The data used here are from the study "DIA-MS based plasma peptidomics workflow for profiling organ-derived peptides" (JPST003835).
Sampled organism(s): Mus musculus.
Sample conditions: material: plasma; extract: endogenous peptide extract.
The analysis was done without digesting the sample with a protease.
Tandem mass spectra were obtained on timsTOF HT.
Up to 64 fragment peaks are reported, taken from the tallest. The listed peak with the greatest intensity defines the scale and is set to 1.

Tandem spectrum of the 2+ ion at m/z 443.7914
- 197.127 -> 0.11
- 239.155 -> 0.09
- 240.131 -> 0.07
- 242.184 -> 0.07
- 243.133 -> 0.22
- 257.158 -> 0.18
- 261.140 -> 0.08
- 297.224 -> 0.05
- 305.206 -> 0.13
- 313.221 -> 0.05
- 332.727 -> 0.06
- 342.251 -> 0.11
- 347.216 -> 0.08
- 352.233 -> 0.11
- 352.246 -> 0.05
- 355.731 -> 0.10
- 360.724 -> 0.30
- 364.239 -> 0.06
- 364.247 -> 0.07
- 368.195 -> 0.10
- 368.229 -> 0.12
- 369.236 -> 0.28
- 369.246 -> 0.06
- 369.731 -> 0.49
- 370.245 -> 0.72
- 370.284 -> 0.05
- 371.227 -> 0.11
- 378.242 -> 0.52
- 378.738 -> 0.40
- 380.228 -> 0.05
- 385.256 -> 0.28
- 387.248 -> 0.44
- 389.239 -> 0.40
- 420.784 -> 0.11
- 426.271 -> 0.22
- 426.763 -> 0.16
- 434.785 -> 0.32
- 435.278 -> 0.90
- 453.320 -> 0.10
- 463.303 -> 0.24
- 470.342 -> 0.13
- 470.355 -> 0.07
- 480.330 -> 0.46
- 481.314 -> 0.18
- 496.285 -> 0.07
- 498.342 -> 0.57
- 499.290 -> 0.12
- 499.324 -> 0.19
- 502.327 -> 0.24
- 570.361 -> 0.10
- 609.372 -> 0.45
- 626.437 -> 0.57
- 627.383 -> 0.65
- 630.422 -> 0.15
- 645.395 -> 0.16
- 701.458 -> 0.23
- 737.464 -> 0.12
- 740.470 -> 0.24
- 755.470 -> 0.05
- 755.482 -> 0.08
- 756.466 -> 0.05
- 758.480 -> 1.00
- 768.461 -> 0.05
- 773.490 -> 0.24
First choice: KGAKIKEL
ID confidence: 99%
Competing matches: n/a
Formula: C40H75N11O11; Theoretical neutral mass: 885.5648 Da; Bonds covered: 7 of 7; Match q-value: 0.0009; Protein's organism: Mus musculus
Marked peaks:
- y2, 261.14
- y3, 389.24
- y4, 502.33
- y5, 630.42
- y6, 701.46
- y7, 758.48
- b3, 257.16
- b4, 385.26
- b5, 498.34
- b6, 626.44
- b7, 755.48
- b7(2+), 378.24
- y2-H2O, 243.13
- y3-H2O, 371.23
- y7-H2O, 740.47
- b3-NH3, 240.13
- b4-NH3, 368.23
- b5-H2O, 480.33
- b5-NH3, 481.31
- b6-NH3(2+), 305.21
- b7-H2O, 737.46
- b7-H2O(2+), 369.24
- b7-NH3(2+), 369.73
- prec-H2O(2+), 434.79
- prec-NH3(2+), 435.28
- internal GAKI, 370.25
- internal KIK, 370.28
- internal KIKE, 499.32